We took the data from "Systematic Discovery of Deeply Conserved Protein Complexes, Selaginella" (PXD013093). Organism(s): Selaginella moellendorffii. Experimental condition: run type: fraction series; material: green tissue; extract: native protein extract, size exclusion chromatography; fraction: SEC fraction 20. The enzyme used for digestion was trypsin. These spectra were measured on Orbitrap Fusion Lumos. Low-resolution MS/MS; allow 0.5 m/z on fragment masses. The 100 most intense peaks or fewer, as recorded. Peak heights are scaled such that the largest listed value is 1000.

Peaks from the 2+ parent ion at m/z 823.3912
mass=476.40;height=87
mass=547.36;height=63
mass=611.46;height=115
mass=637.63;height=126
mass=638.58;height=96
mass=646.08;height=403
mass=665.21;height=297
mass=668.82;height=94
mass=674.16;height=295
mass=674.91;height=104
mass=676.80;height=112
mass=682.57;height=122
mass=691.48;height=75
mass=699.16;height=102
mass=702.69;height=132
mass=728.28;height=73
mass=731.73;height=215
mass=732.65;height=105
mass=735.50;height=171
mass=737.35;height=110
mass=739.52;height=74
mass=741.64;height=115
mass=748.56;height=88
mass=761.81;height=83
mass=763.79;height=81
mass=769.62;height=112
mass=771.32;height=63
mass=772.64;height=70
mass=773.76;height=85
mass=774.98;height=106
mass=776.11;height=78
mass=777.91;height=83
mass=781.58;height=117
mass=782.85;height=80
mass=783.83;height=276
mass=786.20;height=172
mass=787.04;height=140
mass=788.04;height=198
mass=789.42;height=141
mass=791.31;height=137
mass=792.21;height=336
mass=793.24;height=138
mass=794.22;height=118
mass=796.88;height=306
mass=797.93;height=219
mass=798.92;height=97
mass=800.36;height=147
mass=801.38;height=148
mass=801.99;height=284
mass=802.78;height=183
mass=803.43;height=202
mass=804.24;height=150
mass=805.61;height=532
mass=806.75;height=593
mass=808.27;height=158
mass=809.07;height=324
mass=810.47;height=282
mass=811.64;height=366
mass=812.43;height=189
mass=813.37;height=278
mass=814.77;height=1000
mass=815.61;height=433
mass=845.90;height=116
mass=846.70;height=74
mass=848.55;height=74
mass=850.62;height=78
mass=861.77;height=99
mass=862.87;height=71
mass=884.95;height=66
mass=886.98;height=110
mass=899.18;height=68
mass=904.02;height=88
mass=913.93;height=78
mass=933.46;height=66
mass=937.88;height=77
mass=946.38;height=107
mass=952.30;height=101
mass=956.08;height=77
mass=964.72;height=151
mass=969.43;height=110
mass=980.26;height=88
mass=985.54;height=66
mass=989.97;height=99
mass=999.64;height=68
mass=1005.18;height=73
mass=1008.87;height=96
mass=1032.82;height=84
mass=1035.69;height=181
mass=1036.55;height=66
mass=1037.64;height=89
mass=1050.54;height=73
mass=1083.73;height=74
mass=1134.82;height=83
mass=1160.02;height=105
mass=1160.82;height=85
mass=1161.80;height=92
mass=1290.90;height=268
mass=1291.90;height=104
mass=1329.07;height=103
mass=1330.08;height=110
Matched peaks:
- y6, 735.50
- b6, 611.46
- precursor-H2O(2+), 814.77
Sequences that fit:
* LADPDVANDPSEFQK (0.98)
PTMs: none
Monoisotopic mass: 1644.7631 Da
Precursor mass error: +2.9 ppm
Share of listed intensity explained: 8%
Observed mass: 1644.768 Da